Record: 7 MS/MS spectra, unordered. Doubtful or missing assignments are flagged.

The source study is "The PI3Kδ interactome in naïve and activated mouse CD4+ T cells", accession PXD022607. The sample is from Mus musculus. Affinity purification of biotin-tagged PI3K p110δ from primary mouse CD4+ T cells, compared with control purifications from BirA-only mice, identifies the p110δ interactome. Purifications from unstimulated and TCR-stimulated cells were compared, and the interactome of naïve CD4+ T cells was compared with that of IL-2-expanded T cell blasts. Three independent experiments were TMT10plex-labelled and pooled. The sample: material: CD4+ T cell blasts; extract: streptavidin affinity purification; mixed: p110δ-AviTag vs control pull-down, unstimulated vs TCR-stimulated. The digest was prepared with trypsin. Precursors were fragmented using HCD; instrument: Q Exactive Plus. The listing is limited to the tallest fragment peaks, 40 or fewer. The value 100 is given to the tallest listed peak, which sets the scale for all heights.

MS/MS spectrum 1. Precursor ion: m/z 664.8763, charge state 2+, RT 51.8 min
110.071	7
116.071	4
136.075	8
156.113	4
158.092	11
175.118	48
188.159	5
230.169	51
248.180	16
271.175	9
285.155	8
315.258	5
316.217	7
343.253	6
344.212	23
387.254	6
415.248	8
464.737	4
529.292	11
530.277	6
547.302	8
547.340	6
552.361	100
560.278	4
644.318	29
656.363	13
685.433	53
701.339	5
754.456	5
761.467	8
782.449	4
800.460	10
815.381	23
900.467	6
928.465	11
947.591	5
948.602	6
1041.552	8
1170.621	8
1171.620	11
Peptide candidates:
1. [TMT6plex]-NANN[Deamidated]GNLLLR 99%
Share of listed intensity explained: 59%; Protein's organism: Mus musculus; Measured neutral mass: 1327.738 Da
Annotated peaks: [(175.118, "y(1)+"), (685.433, "y(6)+"), (800.460, "y(7)+"), (344.212, "b(1)+"), (415.248, "b(2)+"), (529.292, "b(3)+"), (644.318, "b(4)+"), (701.339, "b(5)+"), (815.381, "b(6)+"), (928.465, "b(7)+"), (1041.552, "b(8)+"), (158.092, "y(1)-NH3+"), (271.175, "y(2)-NH3+"), (316.217, "a(1)+"), (387.254, "a(2)+"), (900.467, "a(7)+"), (656.363, "precursor-NH3++"), (285.155, "int(GNL)"), (230.169, "whole tag")]

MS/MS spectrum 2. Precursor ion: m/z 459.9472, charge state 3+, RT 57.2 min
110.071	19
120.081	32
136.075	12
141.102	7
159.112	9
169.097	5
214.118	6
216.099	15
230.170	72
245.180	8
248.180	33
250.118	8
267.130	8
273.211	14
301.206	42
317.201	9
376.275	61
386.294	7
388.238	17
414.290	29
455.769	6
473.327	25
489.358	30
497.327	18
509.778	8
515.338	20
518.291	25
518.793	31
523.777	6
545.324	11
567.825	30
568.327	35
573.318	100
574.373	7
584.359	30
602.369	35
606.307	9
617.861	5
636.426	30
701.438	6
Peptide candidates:
1. [TMT6plex]-SAANPAFLK[TMT6plex] with an M+1 precursor 99%
Share of listed intensity explained: 42%; Protein's organism: Mus musculus; Measured neutral mass: 1376.820 Da (M+1 peak)
Annotated peaks: [(376.275, "y(1)+"), (489.358, "y(2)+"), (245.180, "y(2)++"), (636.426, "y(3)+"), (317.201, "b(1)+"), (388.238, "b(2)+"), (573.318, "b(4)+"), (545.324, "a(4)+"), (120.081, "F immonium"), (230.170, "whole tag")]

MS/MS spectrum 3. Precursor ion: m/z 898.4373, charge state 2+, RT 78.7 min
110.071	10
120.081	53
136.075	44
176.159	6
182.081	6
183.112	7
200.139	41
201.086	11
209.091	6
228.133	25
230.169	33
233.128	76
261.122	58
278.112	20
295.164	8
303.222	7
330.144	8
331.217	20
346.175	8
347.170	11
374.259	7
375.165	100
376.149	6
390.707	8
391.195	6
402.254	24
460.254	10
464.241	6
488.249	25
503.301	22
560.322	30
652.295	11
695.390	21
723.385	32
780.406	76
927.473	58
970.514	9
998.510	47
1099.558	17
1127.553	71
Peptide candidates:
1. [TMT6plex]-TATGYGFAEPYNLY 99%
Share of listed intensity explained: 92%; Protein's organism: Mus musculus; Measured neutral mass: 1794.860 Da
Annotated peaks: [(182.081, "y(1)+"), (295.164, "y(2)+"), (331.217, "b(1)+"), (402.254, "b(2)+"), (503.301, "b(3)+"), (560.322, "b(4)+"), (723.385, "b(5)+"), (780.406, "b(6)+"), (927.473, "b(7)+"), (998.510, "b(8)+"), (1127.553, "b(9)+"), (391.195, "y(3)-H2O+"), (652.295, "y(5)-NH3+"), (303.222, "a(1)+"), (374.259, "a(2)+"), (695.390, "a(5)+"), (970.514, "a(8)+"), (1099.558, "a(9)+"), (200.139, "int(NL-CO)"), (201.086, "int(AE)"), (228.133, "int(NL)"), (233.128, "int(PY-CO)"), (261.122, "int(PY)"), (278.112, "int(YN)"), (375.165, "int(PYN)"), (488.249, "int(PYNL)"), (120.081, "F immonium"), (136.075, "Y immonium"), (230.169, "whole tag")]

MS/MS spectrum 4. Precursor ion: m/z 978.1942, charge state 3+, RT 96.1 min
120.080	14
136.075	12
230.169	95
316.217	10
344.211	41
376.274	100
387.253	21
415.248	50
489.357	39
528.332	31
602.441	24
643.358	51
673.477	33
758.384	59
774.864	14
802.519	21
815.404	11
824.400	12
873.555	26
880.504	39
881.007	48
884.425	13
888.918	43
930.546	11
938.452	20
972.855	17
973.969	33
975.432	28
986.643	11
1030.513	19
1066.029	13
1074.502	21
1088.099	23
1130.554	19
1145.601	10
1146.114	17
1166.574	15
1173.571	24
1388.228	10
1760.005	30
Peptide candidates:
1. [TMT6plex]-NAIDDGC[Carbamidomethyl]VVPGAGAVEVALAEALIK[TMT6plex] and a sodium ion in place of a proton (+21.982 Da), position not fixed by the fragments 90%
Protein's organism: Mus musculus; Measured neutral mass: 2931.561 Da
Annotated peaks: [(376.274, "y(1)+"), (489.357, "y(2)+"), (602.441, "y(3)+"), (673.477, "y(4)+"), (802.519, "y(5)+"), (873.555, "y(6)+"), (986.643, "y(7)+"), (1760.005, "y(16)+"), (880.504, "y(16)++"), (1088.099, "y(20)++"), (344.211, "b(1)+"), (415.248, "b(2)+"), (528.332, "b(3)+"), (643.358, "b(4)+"), (758.384, "b(5)+"), (815.404, "b(6)+"), (975.432, "b(7)+"), (1074.502, "b(8)+"), (1173.571, "b(9)+"), (316.217, "a(1)+"), (387.253, "a(2)+"), (230.169, "whole tag"), (881.007, "y(16)++ isotope")]

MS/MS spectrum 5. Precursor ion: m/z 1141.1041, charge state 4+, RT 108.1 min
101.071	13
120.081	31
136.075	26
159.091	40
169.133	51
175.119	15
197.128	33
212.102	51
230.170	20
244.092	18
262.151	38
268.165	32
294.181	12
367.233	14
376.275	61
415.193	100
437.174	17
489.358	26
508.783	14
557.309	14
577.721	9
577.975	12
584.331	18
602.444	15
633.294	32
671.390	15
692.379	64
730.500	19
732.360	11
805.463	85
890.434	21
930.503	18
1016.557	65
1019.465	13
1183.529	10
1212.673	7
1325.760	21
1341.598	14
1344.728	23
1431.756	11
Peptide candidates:
1. [TMT6plex]-YLADLPNPVIPVAVYNEMMSLAQELQSPEDC[Carbamidomethyl]IQLLK[TMT6plex] with an M+1 precursor 80%
2. [TMT6plex]-YLADLPNPVIPVAVYN[Deamidated]EMMSLAQELQSPEDC[Carbamidomethyl]IQLLK[TMT6plex] 5%
3. something unlisted 15%
The 1 Da shift has two readings: isotope or deamidation.
Protein's organism: Mus musculus; Measured neutral mass: 4560.387 Da (M+1 peak)
Annotated peaks for the leading candidate: [(376.275, "y(1)+"), (489.358, "y(2)+"), (602.444, "y(3)+"), (730.500, "y(4)+"), (1344.728, "y(9)+"), (1431.756, "y(10)+"), (692.379, "b(4)+"), (805.463, "b(5)+"), (1016.557, "b(7)+"), (1212.673, "b(9)+"), (1325.760, "b(10)+"), (268.165, "int(PVA)"), (367.233, "int(PVAV)"), (101.071, "Q immonium"), (136.075, "Y immonium"), (230.170, "whole tag")]

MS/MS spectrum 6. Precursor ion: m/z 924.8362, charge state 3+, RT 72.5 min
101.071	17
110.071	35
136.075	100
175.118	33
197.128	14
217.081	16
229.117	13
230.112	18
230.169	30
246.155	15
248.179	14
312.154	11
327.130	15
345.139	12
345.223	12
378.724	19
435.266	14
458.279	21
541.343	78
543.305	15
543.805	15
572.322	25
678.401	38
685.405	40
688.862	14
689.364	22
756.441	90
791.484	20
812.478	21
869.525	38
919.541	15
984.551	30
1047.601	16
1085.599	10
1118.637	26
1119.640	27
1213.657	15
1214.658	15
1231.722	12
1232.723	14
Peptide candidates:
1. [TMT6plex]-LDNLAIDTQYYLAQQIHPVVAR with an M+2 precursor 98%
Share of listed intensity explained: 86%; Protein's organism: Mus musculus; Measured neutral mass: 2771.487 Da (M+2 peak)
Annotated peaks: [(175.118, "y(1)+"), (246.155, "y(2)+"), (345.223, "y(3)+"), (541.343, "y(5)+"), (678.401, "y(6)+"), (791.484, "y(7)+"), (919.541, "y(8)+"), (1047.601, "y(9)+"), (1118.637, "y(10)+"), (1231.722, "y(11)+"), (458.279, "b(2)+"), (572.322, "b(3)+"), (685.405, "b(4)+"), (756.441, "b(5)+"), (869.525, "b(6)+"), (984.551, "b(7)+"), (1085.599, "b(8)+"), (1213.657, "b(9)+"), (197.128, "int(PV)"), (217.081, "int(DT)"), (229.117, "int(ID)"), (230.112, "int(TQ)"), (327.130, "int(YY)"), (345.139, "int(DTQ)"), (101.071, "Q immonium"), (110.071, "H immonium"), (136.075, "Y immonium"), (230.169, "whole tag"), (1119.640, "y(10)+ isotope"), (1214.658, "b(9)+ isotope"), (1232.723, "y(11)+ isotope")]

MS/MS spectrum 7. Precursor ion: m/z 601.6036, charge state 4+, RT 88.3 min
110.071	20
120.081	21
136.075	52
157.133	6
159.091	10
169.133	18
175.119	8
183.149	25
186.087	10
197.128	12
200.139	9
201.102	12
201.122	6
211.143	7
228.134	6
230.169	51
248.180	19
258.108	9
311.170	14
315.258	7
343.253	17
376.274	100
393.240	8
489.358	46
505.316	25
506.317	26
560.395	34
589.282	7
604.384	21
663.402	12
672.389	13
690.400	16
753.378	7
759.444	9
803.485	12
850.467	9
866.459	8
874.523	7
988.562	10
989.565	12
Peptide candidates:
1. [TMT6plex]-LYPSLANIQEVSANIAIK[TMT6plex] with an M+1 precursor 85%
2. [TMT6plex]-LYPSLANIQEVSAN[Deamidated]IAIK[TMT6plex] 10%
The 1 Da shift has two readings: isotope or deamidation.
Share of listed intensity explained: 62%; Protein's organism: Mus musculus; Measured neutral mass: 2402.385 Da (M+1 peak)
Annotated peaks for the leading candidate: [(376.274, "y(1)+"), (489.358, "y(2)+"), (560.395, "y(3)+"), (343.253, "b(1)+"), (506.317, "b(2)+"), (690.400, "b(4)+"), (803.485, "b(5)+"), (874.523, "b(6)+"), (988.562, "b(7)+"), (672.389, "b(4)-H2O+"), (315.258, "a(1)+"), (186.087, "int(AN)"), (200.139, "int(NI-CO)"), (201.122, "int(SL)"), (228.134, "int(NI)"), (258.108, "int(QE)"), (136.075, "Y immonium"), (230.169, "whole tag"), (989.565, "b(7)+ isotope")]